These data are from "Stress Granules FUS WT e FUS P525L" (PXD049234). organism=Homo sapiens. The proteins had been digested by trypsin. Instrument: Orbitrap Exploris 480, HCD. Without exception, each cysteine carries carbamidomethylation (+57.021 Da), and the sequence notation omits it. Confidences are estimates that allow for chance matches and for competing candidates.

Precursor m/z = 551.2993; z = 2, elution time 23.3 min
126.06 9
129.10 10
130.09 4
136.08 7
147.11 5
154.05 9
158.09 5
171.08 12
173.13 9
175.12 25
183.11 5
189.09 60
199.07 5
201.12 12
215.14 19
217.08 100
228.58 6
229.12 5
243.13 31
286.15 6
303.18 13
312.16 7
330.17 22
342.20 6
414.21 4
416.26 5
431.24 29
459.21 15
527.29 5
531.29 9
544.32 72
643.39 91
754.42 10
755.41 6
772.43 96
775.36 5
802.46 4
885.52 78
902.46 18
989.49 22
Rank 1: SELEVLQQR
Match confidence: 99%
Modifications: none
Molecular formula: C46H80N14O17
Share of listed intensity explained: 84%
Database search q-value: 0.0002
Protein: Pericentrin (PCNT, O95613)
Protein positions: 1121-1129
Measured neutral mass: 1100.584 Da
Order taken from the database: S1-E2
Peak annotations:
126.06 9 none
129.10 10 none
130.09 4 none
136.08 7 none
147.11 5 none
154.05 9 none
158.09 5 y1-17
171.08 12 none
173.13 9 none
175.12 25 y1
183.11 5 none
189.09 60 a2
199.07 5 b2-18
201.12 12 EV-28 internal
215.14 19 EL-28 internal
217.08 100 b2
228.58 6 none
229.12 5 EV internal
243.13 31 EL internal
286.15 6 y2-17
303.18 13 y2
312.16 7 b3-18
330.17 22 b3
342.20 6 LEV internal
414.21 4 y3-17
416.26 5 none
431.24 29 y3
459.21 15 b4
527.29 5 y4-17
531.29 9 none
544.32 72 y4
643.39 91 y5
754.42 10 y6-18
755.41 6 y6-17
772.43 96 y6
775.36 5 none
802.46 4 none
885.52 78 y7
902.46 18 none
989.49 22 none